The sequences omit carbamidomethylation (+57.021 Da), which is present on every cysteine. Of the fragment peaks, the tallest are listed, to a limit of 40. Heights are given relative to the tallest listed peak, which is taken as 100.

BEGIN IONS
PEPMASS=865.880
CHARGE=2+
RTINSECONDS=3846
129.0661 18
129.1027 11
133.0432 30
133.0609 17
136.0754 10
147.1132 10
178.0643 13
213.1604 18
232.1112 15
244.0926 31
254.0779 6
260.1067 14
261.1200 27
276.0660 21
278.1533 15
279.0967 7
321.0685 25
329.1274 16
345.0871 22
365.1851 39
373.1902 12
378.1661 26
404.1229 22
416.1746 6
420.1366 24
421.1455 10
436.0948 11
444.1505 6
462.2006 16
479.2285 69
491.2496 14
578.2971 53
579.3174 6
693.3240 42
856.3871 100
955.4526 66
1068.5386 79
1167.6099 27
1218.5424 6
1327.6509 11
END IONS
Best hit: GADCCVLVYDVNSMK
Probability correct: 99%
Other candidates: -
Cleavages seen: 13 of 14
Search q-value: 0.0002
Source protein: Ras-related protein RABG3f (RABG3F, Q9LS94)
Position in protein: 80-94
Precursor neutral mass: 1729.745 Da
Stretches of unproven order: G1-A2
Peak annotations: b(2) = 129.07 | y(1)-H2O = 129.10 | Imm-C(cam) = 133.04 | Imm-Y = 136.08 | y(1) = 147.11 | internal-VL = 213.16 | internal-CV-CO = 232.11 | b(3) = 244.09 | internal-CV = 260.11 | internal-DC = 276.07 | y(2) = 278.15 | internal-YD = 279.10 | internal-CC = 321.07 | y(3) = 365.19 | internal-CVL = 373.19 | internal-VYD = 378.17 | b(4) = 404.12 | internal-DVNS = 416.17 | internal-CCV = 420.14 | internal-DCC = 436.09 | y(4)-NH3 = 462.20 | y(4) = 479.23 | internal-LVYD = 491.25 | y(5) = 578.30 | y(6) = 693.32 | y(7) = 856.39 | y(8) = 955.45 | y(9) = 1068.54 | y(10) = 1167.61 | y(11) = 1327.65

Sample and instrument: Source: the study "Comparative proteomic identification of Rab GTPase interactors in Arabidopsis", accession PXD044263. The sample is from Arabidopsis thaliana. The sample: strain: Col-0; material: roots; treatment: naphthyl acetic acid; dose: 5 µM; time: 3 days after treatment (17 days growth); medium: 0.3x Murashige and Skoog, 1% sucrose, liquid; extract: anti-GFP co-immunoprecipitation of crosslinked microsomes. Digestion enzyme: trypsin. Instrument | Q Exactive.